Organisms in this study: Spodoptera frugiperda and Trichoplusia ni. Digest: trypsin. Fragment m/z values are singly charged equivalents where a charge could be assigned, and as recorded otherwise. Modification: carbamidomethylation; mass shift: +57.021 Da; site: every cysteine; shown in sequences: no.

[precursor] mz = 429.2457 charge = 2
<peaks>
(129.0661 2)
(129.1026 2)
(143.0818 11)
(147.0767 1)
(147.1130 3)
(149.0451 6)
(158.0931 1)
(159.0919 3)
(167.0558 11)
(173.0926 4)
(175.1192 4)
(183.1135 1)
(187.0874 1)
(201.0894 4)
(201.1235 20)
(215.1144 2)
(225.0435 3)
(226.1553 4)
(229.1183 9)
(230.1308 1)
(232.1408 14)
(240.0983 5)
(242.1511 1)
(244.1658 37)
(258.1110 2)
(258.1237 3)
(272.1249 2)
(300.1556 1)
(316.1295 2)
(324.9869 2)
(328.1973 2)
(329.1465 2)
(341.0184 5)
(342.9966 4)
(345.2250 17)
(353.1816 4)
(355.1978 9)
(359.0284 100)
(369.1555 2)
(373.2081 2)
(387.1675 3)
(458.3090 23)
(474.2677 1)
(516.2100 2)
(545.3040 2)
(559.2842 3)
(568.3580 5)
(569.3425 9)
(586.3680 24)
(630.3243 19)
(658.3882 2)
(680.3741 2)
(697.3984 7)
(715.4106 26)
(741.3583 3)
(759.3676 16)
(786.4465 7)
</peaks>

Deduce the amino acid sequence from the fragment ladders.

The 2+ precursor at m/z 429.2457 corresponds to a neutral mass of 856.477 Da.

The y series is read from the C-terminus and starts from water plus a proton (19.018):
y1 175.1192: +156.1014 = R
y2 232.1408: +57.0216 = G
y3 345.2250: +113.0842 = L/I
y4 458.3090: +113.0840 = L/I
y5 586.3680: +128.0590 = Q
y6 715.4106: +129.0426 = E
y7 786.4465: +71.0359 = A
Mass difference, last y ion to MH+: 71.04 = A

Start at 1.007 (a proton) and follow the b series from the N-terminus:
b2 143.0818: +142.0745 = tentatively A + A
b3 272.1249: +129.0431 = E

The matched peptide is AAEQLLGR, calculated mass 856.477 Da. The mass differences alone cannot distinguish L from I.

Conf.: 99%
Peak assignments:
143.0818: b2
158.0931: y1-NH3
175.1192: y1
215.1144: y2-NH3
232.1408: y2
272.1249: b3
328.1973: y3-NH3
329.1465: int AEQ
345.2250: y3
458.3090: y4
569.3425: y5-NH3
586.3680: y5
697.3984: y6-H2O
715.4106: y6
786.4465: y7